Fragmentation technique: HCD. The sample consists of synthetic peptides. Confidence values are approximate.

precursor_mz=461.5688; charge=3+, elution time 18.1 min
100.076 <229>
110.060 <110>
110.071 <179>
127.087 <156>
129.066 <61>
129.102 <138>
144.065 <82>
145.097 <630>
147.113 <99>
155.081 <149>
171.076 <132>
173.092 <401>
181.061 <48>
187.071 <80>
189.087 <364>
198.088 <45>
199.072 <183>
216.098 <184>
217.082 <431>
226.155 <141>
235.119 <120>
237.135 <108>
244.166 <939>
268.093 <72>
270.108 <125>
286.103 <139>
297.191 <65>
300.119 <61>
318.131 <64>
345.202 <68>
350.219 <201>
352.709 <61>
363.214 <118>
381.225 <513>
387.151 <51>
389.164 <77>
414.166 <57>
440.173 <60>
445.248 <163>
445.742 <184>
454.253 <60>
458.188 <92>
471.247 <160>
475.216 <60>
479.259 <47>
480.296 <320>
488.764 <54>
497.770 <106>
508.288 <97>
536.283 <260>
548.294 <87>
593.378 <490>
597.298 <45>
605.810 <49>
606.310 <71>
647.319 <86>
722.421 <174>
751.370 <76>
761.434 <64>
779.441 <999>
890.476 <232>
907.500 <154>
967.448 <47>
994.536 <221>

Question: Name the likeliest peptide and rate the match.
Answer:
1) ATDTSQGELVHPK, 99%

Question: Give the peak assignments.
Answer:
ion	m/z
y1	147.113
y2	244.166
y3	381.225
y4	480.296
y5	593.378
y5²⁺	297.191
y6	722.421
y7	779.441
y8	907.500
y8²⁺	454.253
y9	994.536
y9²⁺	497.770
y10²⁺	548.294
y11²⁺	605.810
b2	173.092
b4	389.164
y1-H2O	129.102
y2-H2O	226.155
y3-H2O	363.214
y6-H2O²⁺	352.709
y7-H2O	761.434
y8-NH3	890.476
y8-H2O²⁺	445.248
y8-NH3²⁺	445.742
y9-H2O²⁺	488.764
y11-NH3²⁺	597.298
y12-H2O²⁺	647.319
b2-H2O	155.081
b3-H2O	270.108
b5-H2O	458.188
a2	145.097
internal TS-H2O	171.076
internal GE	187.071
internal TS	189.087
internal SQ-H2O	198.088
internal TD-H2O	199.072
internal SQ	216.098
internal TD	217.082
internal HP	235.119
internal VH	237.135
internal TDT-H2O	300.119
internal TDT	318.131
internal LVH	350.219
internal ELVH	479.259
immonium H	110.071
y11²⁺+i	606.310